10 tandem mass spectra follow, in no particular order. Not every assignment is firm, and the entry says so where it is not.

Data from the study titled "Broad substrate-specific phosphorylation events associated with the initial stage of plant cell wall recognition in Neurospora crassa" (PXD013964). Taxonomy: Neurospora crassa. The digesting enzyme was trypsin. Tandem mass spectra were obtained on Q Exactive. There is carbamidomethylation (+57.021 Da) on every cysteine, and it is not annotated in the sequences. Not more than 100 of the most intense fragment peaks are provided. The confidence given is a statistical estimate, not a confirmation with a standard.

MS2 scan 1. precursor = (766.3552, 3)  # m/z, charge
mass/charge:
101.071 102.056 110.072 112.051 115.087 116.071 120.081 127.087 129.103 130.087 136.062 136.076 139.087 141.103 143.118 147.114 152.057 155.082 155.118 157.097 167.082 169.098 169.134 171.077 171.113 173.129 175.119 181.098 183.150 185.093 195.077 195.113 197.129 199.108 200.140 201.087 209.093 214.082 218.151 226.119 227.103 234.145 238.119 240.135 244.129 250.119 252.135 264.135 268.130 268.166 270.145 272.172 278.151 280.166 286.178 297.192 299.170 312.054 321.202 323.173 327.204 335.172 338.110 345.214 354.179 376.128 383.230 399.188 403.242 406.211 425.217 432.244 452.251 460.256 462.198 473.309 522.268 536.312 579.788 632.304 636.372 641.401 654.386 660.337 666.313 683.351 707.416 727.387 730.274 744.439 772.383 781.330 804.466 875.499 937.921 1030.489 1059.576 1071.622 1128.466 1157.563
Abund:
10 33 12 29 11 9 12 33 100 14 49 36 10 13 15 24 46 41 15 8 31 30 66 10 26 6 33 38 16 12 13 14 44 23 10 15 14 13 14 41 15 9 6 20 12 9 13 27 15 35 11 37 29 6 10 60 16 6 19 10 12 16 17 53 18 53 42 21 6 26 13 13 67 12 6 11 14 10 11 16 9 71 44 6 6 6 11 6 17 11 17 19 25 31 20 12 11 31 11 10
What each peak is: 147.11 is y1 | 345.21 is y3 | 473.31 is y4 | 641.40 is y6 | 321.20 is y6²⁺ | 804.47 is y7 | 875.50 is y8 | 1071.62 is y10 | 536.31 is y10²⁺ | 171.11 is b2 | 338.11 is b3 | 129.10 is y1-H2O | 130.09 is y1-NH3 | 116.07 is y2-NH3²⁺ | 327.20 is y3-H2O | 240.14 is b3-H3PO4 | 730.27 is b7-H3PO4 | 1128.47 is b11-H3PO4 | 143.12 is a2 | 252.14 is int(PTA-H2O) | 268.17 is int(PVA) | 270.15 is int(PTA) | 297.19 is int(PAK) | 399.19 is int(EPTA) | 460.26 is int(YPAK) | 102.06 is imm E | 136.08 is imm Y
Likeliest peptide: AVS(+79.97)PS(+79.97)PEPTAEPVAYPAKPTK
Certainty: 0.85
Other contenders: AVS(+79.97)PSPEPT(+79.97)AEPVAYPAKPTK (prob. 0.15)

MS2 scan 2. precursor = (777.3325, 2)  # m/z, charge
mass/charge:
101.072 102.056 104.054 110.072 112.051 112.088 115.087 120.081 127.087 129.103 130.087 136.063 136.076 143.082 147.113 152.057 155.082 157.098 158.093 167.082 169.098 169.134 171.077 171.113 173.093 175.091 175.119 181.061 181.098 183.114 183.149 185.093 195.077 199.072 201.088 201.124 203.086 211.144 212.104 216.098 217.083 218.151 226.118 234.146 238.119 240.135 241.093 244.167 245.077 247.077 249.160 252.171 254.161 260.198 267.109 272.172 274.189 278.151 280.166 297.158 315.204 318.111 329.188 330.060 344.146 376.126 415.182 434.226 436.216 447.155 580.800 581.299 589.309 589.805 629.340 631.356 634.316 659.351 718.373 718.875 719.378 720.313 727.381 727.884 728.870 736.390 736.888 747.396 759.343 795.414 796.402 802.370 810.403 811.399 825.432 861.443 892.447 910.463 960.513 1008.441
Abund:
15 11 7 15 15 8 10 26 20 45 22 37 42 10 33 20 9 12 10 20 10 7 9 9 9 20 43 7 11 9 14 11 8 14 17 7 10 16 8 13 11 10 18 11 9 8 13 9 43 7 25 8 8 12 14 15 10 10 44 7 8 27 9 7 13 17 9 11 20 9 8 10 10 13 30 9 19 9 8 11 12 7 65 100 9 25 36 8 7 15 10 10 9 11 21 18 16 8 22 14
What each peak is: 147.11 is y1 | 218.15 is y2 | 315.20 is y3 | 1008.44 is y9 | 203.09 is b2 | 318.11 is b3 | 447.16 is b4 | 129.10 is y1-H2O | 130.09 is y1-NH3 | 201.12 is y2-NH3 | 910.46 is y9-H3PO4 | 175.09 is a2 | 102.06 is imm E | 104.05 is imm M
Likeliest peptide: AMDEVPDLNSS(+79.97)PAK
Certainty: 0.55
Other contenders: AMDEVPDLNS(+79.97)SPAK (prob. 0.30)

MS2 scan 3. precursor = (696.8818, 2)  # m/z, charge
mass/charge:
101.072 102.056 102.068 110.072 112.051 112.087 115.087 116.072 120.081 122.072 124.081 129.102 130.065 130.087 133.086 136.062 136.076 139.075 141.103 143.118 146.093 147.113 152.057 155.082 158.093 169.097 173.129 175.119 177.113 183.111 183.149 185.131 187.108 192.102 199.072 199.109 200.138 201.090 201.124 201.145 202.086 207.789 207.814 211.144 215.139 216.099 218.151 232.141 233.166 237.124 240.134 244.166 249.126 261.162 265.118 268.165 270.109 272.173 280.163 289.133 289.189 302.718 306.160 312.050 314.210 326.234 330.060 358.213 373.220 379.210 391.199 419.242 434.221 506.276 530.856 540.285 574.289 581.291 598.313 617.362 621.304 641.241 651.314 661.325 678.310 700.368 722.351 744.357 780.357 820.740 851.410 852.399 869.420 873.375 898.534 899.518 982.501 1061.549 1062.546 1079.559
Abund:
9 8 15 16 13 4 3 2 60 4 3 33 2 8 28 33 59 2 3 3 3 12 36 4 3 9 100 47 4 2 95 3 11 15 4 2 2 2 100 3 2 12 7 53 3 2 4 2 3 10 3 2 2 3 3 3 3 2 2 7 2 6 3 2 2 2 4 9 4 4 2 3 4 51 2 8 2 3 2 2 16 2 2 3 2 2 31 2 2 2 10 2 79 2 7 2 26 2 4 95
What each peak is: 175.12 is y1 | 306.16 is y2 | 419.24 is y3 | 506.28 is y4 | 621.30 is y5 | 722.35 is y6 | 869.42 is y7 | 982.50 is y8 | 1079.56 is y9 | 540.29 is y9²⁺ | 201.12 is b2 | 314.21 is b3 | 158.09 is y1-NH3 | 289.13 is y2-NH3 | 851.41 is y7-H2O | 852.40 is y7-NH3 | 1061.55 is y9-H2O | 183.11 is b2-H2O | 173.13 is a2 | 183.15 is int(IP-CO) | 211.14 is int(IP) | 233.17 is int(LF-CO) | 249.13 is int(FT) | 261.16 is int(LF) | 358.21 is int(PLF) | 574.29 is int(PLFTD) | 661.33 is int(PLFTDS) | 112.09 is imm R-NH3 | 120.08 is imm F
Likeliest peptide: SLIPLFTDSIMR
Certainty: 0.99

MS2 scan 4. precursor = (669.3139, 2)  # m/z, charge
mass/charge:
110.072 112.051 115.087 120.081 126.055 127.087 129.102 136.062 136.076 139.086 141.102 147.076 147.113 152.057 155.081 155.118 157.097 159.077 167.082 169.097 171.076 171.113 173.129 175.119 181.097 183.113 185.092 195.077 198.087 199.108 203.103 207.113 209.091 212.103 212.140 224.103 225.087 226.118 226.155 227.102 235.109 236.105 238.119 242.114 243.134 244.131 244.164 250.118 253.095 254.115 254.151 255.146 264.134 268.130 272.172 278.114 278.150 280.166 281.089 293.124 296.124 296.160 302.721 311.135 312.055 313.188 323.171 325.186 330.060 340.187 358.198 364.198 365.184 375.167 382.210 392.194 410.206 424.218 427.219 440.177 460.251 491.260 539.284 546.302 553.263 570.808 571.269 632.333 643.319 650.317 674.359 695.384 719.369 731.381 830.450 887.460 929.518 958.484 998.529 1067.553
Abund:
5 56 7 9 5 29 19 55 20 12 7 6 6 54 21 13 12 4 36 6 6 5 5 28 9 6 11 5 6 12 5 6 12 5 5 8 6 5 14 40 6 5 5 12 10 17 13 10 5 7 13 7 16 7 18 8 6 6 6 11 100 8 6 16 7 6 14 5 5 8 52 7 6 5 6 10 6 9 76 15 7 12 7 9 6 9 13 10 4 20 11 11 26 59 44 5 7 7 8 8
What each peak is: 175.12 is y1 | 546.30 is y6 | 674.36 is y8 | 731.38 is y9 | 830.45 is y10 | 929.52 is y11 | 155.08 is b2 | 242.11 is b3 | 224.10 is b3-H2O | 311.14 is b4-H3PO4 | 410.21 is b5-H3PO4 | 127.09 is a2
Likeliest peptide: GPSS(+79.97)VVGGAGGTGVR
Certainty: 0.90
Other contenders: GPS(+79.97)SVVGGAGGTGVR (prob. 0.05)

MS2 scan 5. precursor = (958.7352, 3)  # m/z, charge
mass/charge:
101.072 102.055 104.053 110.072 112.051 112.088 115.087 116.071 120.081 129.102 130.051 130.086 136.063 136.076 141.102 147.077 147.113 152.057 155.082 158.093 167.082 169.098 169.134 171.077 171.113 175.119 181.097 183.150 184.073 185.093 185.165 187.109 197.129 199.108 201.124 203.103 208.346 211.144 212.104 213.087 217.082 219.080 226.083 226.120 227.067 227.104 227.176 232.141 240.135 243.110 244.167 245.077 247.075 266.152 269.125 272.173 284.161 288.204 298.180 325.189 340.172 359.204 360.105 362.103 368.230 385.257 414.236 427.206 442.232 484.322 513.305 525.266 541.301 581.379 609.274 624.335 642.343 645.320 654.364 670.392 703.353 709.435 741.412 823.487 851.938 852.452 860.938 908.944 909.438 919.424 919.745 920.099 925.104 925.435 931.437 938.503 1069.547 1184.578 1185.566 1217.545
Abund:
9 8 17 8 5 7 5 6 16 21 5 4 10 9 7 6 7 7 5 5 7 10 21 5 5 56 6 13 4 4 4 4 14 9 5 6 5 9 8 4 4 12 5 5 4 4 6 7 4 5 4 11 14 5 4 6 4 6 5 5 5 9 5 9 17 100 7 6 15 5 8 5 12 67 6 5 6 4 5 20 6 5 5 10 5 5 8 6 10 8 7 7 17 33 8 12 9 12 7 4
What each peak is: 175.12 is y1 | 288.20 is y2 | 385.26 is y3 | 484.32 is y4 | 581.38 is y5 | 709.44 is y6 | 823.49 is y7 | 938.50 is y8 | 1069.55 is y9 | 1184.58 is y10 | 197.13 is b2 | 298.18 is b3 | 442.23 is b5 | 541.30 is b6 | 642.34 is b7 | 158.09 is y1-NH3 | 368.23 is y3-NH3 | 624.34 is b7-H2O | 1217.55 is b12-H3PO4 | 169.13 is a2 | 414.24 is a5 | 513.31 is a6 | 171.11 is int(PT-CO) | 181.10 is int(PT-H2O) | 183.15 is int(PI-CO) | 199.11 is int(PT) | 201.12 is int(VT) | 211.14 is int(PI) | 217.08 is int(DE-CO) | 219.08 is int(DM-CO) | 226.12 is int(QP) | 227.07 is int(DE-H2O) | 243.11 is int(NQ) | 245.08 is int(DE) | 247.08 is int(DM) | 325.19 is int(QPV) | 360.11 is int(DED) | 362.10 is int(DMD) | 101.07 is imm Q | 102.06 is imm E | 104.05 is imm M | 112.09 is imm R-NH3 | 120.08 is imm F
Likeliest peptide: VPTSGVTFS(+79.97)DEDEDMDMDNQPVPIR
Certainty: 0.85
Other contenders: VPTSGVT(+79.97)FSDEDEDMDMDNQPVPIR (prob. 0.10)

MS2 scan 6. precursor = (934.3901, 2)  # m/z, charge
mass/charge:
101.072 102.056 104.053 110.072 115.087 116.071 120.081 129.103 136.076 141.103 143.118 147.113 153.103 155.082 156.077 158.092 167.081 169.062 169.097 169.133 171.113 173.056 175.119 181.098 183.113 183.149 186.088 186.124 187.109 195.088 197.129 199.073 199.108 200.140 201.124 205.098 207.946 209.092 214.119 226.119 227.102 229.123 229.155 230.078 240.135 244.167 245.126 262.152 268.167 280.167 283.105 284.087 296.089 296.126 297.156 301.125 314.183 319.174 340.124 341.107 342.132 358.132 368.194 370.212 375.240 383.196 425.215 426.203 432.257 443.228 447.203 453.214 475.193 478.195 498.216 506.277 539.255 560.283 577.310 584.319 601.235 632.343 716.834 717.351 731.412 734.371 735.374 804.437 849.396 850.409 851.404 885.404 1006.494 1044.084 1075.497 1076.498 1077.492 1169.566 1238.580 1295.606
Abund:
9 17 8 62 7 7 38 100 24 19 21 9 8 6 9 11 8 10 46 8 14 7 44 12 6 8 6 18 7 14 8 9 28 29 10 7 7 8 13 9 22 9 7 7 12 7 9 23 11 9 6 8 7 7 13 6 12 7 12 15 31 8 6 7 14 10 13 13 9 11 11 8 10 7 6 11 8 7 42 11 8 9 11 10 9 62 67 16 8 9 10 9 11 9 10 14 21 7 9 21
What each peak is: 175.12 is y1 | 262.15 is y2 | 577.31 is y5 | 804.44 is y7 | 1006.49 is y9 | 1169.57 is y10 | 475.19 is b4 | 158.09 is y1-NH3 | 245.13 is y2-NH3 | 560.28 is y5-NH3 | 1238.58 is y11-H3PO4 | 1295.61 is y12-H3PO4 | 716.83 is y13-H3PO4²⁺ | 601.24 is b6-H3PO4 | 885.40 is p-H3PO4²⁺ | 101.07 is imm Q | 110.07 is imm H | 120.08 is imm F | 136.08 is imm Y
Likeliest peptide: SSYHGS(+79.97)YSDQVPFASR
Certainty: 0.98

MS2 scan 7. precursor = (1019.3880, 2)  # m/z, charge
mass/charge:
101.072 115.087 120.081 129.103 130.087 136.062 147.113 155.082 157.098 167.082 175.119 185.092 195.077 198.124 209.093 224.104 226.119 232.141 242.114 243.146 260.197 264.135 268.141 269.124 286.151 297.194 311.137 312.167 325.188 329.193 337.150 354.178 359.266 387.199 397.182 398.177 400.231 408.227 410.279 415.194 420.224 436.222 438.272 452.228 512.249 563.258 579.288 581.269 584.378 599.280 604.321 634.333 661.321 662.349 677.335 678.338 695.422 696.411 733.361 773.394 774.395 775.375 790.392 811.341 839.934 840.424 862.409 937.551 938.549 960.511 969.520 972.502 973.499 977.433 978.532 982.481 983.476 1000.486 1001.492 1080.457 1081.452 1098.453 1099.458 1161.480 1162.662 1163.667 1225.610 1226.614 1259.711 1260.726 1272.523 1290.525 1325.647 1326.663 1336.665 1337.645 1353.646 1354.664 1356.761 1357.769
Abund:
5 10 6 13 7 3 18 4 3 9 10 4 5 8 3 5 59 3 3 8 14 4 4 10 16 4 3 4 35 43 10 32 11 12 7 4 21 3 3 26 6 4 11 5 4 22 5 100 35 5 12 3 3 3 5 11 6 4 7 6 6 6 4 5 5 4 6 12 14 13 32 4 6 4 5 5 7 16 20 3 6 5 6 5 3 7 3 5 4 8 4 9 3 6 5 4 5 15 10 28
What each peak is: 175.12 is y1 | 232.14 is y2 | 329.19 is y3 | 400.23 is y4 | 604.32 is y6 | 733.36 is y7 | 862.41 is y8 | 977.43 is y9 | 312.17 is y3-NH3 | 1161.48 is y11-H3PO4 | 1290.53 is y12-H3PO4 | 811.34 is y15-H3PO4²⁺ | 120.08 is imm F
Likeliest peptide: SSSGPSFES(+79.97)DDEEGFAPGR
Certainty: 0.85

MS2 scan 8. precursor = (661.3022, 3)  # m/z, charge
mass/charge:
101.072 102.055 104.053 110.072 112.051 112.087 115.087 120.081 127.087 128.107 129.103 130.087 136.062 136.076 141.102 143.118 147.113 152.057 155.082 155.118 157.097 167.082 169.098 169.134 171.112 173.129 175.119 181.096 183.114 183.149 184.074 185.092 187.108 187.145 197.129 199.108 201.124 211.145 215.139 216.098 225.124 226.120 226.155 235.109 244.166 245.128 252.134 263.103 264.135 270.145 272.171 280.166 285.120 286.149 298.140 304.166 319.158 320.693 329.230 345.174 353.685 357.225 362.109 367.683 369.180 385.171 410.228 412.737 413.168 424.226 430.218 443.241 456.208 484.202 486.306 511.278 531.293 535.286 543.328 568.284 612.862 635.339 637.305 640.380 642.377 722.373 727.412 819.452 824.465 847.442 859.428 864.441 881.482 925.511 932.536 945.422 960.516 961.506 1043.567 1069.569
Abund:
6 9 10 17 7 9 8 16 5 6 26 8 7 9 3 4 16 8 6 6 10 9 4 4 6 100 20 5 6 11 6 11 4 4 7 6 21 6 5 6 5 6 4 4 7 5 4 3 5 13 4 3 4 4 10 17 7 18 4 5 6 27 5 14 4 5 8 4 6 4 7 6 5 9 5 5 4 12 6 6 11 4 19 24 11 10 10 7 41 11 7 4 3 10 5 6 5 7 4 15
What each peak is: 147.11 is y1 | 635.34 is y6 | 722.37 is y7 | 859.43 is y8 | 430.22 is y8²⁺ | 1069.57 is y10 | 535.29 is y10²⁺ | 201.12 is b2 | 129.10 is y1-H2O | 130.09 is y1-NH3 | 183.11 is b2-H2O | 298.14 is b3-H2O | 385.17 is b4-H3PO4 | 173.13 is a2 | 104.05 is imm M | 110.07 is imm H
Likeliest peptide: SIDS(+79.97)IDAMPLHSSNTSVK
Certainty: 0.55
Other contenders: S(+79.97)IDSIDAMPLHSSNTSVK (prob. 0.35)

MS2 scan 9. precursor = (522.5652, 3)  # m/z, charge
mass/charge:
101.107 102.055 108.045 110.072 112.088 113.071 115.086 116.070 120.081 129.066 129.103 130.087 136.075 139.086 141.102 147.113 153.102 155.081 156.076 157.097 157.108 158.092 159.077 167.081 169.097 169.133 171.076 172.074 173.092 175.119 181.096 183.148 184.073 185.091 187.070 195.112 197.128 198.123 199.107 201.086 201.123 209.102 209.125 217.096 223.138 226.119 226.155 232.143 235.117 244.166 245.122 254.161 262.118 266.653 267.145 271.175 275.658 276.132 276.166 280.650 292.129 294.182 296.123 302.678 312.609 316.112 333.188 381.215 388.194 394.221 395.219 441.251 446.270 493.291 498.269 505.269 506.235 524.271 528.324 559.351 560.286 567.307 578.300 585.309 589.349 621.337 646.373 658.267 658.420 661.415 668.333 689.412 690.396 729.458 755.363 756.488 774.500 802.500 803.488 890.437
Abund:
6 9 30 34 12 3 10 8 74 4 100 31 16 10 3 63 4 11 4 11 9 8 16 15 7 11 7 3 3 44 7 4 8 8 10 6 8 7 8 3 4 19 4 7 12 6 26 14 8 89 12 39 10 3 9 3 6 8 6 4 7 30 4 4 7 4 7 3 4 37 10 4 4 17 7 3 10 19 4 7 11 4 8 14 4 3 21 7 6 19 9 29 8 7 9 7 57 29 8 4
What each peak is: 147.11 is y1 | 294.18 is y2 | 441.25 is y3 | 498.27 is y4 | 585.31 is y5 | 254.16 is b2 | 129.10 is y1-H2O | 130.09 is y1-NH3 | 394.22 is b4-H3PO4 | 578.30 is b6-H3PO4 | 658.27 is b6-H2O | 292.13 is int(SGF) | 101.11 is imm K | 112.09 is imm R-NH3 | 120.08 is imm F
Likeliest peptide: RPGT(+79.97)PSASM(+15.99)SGFFK
Certainty: 0.70
Other contenders: RPGTPSAS(+79.97)M(+15.99)SGFFK (prob. 0.20); RPGTPS(+79.97)ASM(+15.99)SGFFK (prob. 0.05)

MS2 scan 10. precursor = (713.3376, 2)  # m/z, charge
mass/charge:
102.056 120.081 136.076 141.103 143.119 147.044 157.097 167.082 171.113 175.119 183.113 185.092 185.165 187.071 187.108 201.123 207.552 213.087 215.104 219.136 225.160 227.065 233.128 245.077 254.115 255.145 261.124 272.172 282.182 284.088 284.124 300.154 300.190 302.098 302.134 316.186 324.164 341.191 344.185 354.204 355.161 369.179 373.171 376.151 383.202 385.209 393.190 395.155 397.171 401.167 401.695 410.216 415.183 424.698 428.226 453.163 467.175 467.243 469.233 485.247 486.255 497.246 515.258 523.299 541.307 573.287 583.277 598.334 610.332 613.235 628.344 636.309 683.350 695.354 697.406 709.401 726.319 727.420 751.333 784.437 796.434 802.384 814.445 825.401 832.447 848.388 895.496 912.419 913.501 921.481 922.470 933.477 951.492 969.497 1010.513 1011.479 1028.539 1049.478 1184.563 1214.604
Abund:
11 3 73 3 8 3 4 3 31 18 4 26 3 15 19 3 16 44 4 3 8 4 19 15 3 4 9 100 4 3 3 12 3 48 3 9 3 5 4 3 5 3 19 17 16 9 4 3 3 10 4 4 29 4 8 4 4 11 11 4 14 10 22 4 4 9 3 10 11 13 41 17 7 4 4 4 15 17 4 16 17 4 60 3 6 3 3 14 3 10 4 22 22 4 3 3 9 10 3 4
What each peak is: 175.12 is y1 | 272.17 is y2 | 613.24 is y5 | 726.32 is y6 | 912.42 is y8 | 1011.48 is y9 | 171.11 is b2 | 300.15 is b3 | 415.18 is b4 | 255.15 is y2-NH3 | 341.19 is y3-H3PO4 | 428.23 is y4-H3PO4 | 515.26 is y5-H3PO4 | 628.34 is y6-H3PO4 | 814.45 is y8-H3PO4 | 497.25 is y9-H2O²⁺ | 1028.54 is y10-H3PO4 | 1214.60 is y12-H3PO4 | 397.17 is b4-H2O | 583.28 is b6-H2O | 969.50 is b10-H2O | 143.12 is a2 | 282.18 is int(SVI-H2O) | 284.09 is int(GED-H2O) | 284.12 is int(DVS-H2O) | 300.19 is int(SVI) | 302.10 is int(GED) | 302.13 is int(DVS) | 401.17 is int(GEDV) | 102.06 is imm E
Likeliest peptide: IGEDVSVISSS(+79.97)PR
Certainty: 0.98